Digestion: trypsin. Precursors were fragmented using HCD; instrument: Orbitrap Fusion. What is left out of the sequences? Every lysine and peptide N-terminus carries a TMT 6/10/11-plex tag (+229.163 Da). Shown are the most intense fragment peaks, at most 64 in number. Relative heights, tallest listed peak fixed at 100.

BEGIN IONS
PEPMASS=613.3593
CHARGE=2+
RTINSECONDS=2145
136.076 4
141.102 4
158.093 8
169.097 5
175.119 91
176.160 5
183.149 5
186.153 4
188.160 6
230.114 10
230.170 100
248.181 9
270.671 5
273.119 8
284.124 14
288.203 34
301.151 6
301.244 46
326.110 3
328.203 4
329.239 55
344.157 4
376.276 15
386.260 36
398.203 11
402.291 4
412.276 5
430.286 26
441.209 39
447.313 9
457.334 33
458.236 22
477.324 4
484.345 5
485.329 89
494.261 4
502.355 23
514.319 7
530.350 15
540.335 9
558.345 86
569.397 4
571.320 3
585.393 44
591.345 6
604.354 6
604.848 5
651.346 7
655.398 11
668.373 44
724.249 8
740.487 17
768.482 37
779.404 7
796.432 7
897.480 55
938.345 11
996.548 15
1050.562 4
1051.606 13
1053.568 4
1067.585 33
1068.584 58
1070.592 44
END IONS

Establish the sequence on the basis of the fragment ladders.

A neutral mass of 1224.704 Da follows from the precursor at m/z 613.3593 with charge 2+.

The y-ion series, read from the C-terminus, with a start of 19.018 (water plus a proton):
y1 175.119: +156.101 = R
y(n) 458.236: +283.117 = a gap (could be P + W, in either order)
y(n) 571.320: +113.084 = L/I
y(n) 668.373: +97.053 = P
y(n) 796.432: +128.059 = Q
y(n) 897.480: +101.048 = T
Taking the last y ion from MH+ leaves 328.23 = V with the terminal +229.16

Beginning at a proton (1.007), read the b ions from the N-terminus:
b1 329.239: +328.232 = V with the terminal +229.16
b2 430.286: +101.047 = T
b3 558.345: +128.059 = Q
b4 655.398: +97.053 = P
b5 768.482: +113.084 = L/I
b(n) 1051.606: +283.124 = a gap (could be P + W, in either order)
From the final b ion to the whole peptide (MH+ minus water): 156.09 = R

Together the steps give VTQPL{283.124}R, with each open stretch written as its mass. Mass does not tell L from I, so L stands for either.

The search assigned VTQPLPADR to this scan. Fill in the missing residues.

283.124 = PAD (calculated 283.117)
The peptide's calculated mass is 1224.703 Da.

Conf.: confident
Peak identities: 175.119 is y1, 458.236 is y4, 571.320 is y5, 668.373 is y6, 796.432 is y7, 897.480 is y8, 329.239 is b1, 430.286 is b2, 558.345 is b3, 655.398 is b4, 768.482 is b5, 1051.606 is b8, 158.093 is y1-NH3, 273.119 is y2-NH3, 344.157 is y3-NH3, 441.209 is y4-NH3, 651.346 is y6-NH3, 779.404 is y7-NH3, 412.276 is b2-H2O, 540.335 is b3-H2O, 301.244 is a1, 402.291 is a2, 530.350 is a3, 740.487 is a5, 604.354 is p-H2O++, 604.848 is p-NH3++, 141.102 is int(PA-CO), 169.097 is int(PA), 230.114 is int(TQ), 284.124 is int(PAD), 494.261 is int(PLPAD), 230.170 is intact tag